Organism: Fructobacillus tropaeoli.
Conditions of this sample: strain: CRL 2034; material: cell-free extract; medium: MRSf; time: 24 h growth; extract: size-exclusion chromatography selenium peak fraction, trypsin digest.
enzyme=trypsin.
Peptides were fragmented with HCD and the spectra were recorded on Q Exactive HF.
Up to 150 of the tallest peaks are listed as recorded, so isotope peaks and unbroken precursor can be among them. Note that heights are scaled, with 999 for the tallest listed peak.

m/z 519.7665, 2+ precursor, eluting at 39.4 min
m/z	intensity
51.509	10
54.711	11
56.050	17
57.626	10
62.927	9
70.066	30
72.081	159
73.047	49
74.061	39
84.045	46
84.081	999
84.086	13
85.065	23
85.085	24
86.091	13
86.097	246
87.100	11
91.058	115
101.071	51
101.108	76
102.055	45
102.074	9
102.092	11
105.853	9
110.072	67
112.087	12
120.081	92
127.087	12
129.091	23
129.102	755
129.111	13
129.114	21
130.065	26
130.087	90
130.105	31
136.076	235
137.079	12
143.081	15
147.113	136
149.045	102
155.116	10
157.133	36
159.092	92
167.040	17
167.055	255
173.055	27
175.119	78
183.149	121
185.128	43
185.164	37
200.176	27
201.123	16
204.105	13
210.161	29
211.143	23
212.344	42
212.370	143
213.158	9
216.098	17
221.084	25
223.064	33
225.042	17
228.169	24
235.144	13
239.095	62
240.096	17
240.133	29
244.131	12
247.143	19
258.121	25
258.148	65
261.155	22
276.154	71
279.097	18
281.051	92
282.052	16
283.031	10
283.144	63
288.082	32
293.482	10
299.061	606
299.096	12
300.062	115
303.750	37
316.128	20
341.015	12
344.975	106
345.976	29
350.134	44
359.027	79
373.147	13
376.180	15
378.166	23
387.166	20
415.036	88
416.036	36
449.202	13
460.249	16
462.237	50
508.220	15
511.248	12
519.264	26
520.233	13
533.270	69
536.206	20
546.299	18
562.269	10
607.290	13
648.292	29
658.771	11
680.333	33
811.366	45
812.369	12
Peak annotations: y1 +K at 147.113; y2 +E at 276.154; y3 +W at 462.237; y4 +A at 533.270; y5 +D at 648.292; y6 +Y at 811.366; b2 +KV at 228.169; y1-H2O at 129.102; y1-NH3 at 130.087; y2-H2O at 258.148; b2-H2O at 210.161; b2-NH3 at 211.143; a1 at 101.108; a2 at 200.176; precursor-NH3^2 at 511.248; Imm-V at 72.081; Imm-E-H2O at 84.045; Imm-K-NH3 at 84.081; Imm-E at 102.055; Imm-Y at 136.076; Imm-W at 159.092; Imm-K-NH3 iso1 at 85.085; Imm-Y iso1 at 137.079; y6 iso1 at 812.369
Top candidate: KVYDAWEK [99%]
PTMs: none; Theoretical neutral mass: 1037.5182 Da; Error: +0.2 ppm; Intensity explained: 44%; Residues whose order the peaks leave open: K1-V2